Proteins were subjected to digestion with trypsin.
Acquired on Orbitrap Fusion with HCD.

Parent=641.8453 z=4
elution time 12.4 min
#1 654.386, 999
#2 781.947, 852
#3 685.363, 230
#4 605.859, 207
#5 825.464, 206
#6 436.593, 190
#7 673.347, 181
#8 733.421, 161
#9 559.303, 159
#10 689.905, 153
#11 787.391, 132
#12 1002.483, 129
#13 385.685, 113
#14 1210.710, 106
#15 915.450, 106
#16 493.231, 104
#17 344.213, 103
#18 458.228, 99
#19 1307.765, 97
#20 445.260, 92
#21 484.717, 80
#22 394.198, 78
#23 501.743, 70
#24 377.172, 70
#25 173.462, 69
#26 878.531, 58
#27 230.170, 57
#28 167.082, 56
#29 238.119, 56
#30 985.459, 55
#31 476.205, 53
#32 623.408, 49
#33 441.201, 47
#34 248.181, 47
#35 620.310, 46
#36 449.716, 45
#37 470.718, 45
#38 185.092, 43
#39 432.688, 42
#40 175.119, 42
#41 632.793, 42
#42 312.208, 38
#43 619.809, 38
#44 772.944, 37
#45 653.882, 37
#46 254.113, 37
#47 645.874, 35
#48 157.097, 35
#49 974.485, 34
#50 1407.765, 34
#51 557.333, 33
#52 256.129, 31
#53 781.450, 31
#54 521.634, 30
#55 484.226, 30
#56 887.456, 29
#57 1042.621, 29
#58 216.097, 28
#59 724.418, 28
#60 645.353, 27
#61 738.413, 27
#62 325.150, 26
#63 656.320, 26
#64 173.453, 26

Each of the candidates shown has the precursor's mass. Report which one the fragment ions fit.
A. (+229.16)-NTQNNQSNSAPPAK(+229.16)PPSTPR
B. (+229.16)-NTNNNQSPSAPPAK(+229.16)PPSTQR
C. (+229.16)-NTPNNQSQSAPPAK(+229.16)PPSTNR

Candidate B. For the b and y ions, the match counts are 3 for A, 21 for B and 3 for C.

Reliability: almost certain
Labelled peaks: 175.119: y1, 685.363: y6, 1042.621: y7, 557.333: y8++, 1210.710: y9, 605.859: y9++, 1307.765: y10, 654.386: y10++, 436.593: y10+++, 689.905: y11++, 733.421: y12++, 781.947: y13++, 521.634: y13+++, 825.464: y14++, 344.213: b1, 445.260: b2, 559.303: b3, 673.347: b4, 787.391: b5, 915.450: b6, 1002.483: b7, 645.874: y10-NH3++, 724.418: y12-H2O++, 772.944: y13-H2O++, 656.320: b4-NH3, 985.459: b7-NH3, 645.353: a4, 887.456: a6, 974.485: a7, 157.097: internal SP-CO, 167.082: internal SP-H2O, 185.092: internal SP, 216.097: internal TN, 238.119: internal PSA-H2O, 256.129: internal PSA, 623.408: internal PPAK(+229.16), 230.170: cleaved tag